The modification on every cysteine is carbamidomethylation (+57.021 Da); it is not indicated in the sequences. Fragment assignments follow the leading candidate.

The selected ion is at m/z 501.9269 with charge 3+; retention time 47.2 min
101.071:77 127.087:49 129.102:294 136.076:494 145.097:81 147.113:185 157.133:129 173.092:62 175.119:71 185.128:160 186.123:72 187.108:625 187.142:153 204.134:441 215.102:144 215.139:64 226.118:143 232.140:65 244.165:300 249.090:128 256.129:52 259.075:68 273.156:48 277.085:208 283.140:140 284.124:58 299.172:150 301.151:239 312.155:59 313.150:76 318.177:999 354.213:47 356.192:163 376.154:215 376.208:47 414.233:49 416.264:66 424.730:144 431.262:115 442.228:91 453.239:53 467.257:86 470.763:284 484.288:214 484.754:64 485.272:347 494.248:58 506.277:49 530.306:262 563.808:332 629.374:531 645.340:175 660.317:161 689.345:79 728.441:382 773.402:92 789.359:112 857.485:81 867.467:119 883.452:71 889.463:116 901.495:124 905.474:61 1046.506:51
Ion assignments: 147.113: y1 +K, 244.165: y2 +P, 187.108: y3^2 +E, 660.317: y6 +SEA, 773.402: y7 +I, 901.495: y8 +K, 563.808: y10^2 +PQ, 376.208: y10^3, 645.340: y11^2 +Y, 215.102: b2 +DV, 129.102: y1-H2O, 506.277: y9-H2O^2, 354.213: int(PQK), 101.071: imm Q, 136.076: imm Y
Likeliest peptide: DVYPQKISEAEPK
Probability: 0.99
Modifications: none | Theoretical neutral mass: 1502.7617 Da | Cleavages seen: 8 of 12 | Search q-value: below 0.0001 | Precursor neutral mass: 1502.759 Da | Residues whose order the peaks leave open: D1-V2, P4-Q5, S8-A10
Likely co-fragmented peptide: M(ox)EVVNALGR (2+), giving 175.119: y1, 232.140: y2, 277.085: b2, 376.154: b3, 416.264: y4, 530.306: y5, 629.374: y6, 728.441: y7, 857.485: y8

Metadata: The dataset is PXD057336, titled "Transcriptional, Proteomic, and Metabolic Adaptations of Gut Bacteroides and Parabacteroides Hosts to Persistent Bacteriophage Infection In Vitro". The digesting enzyme was trypsin. Mass spectrometer: Orbitrap Exploris 480. Fragmentation method: HCD.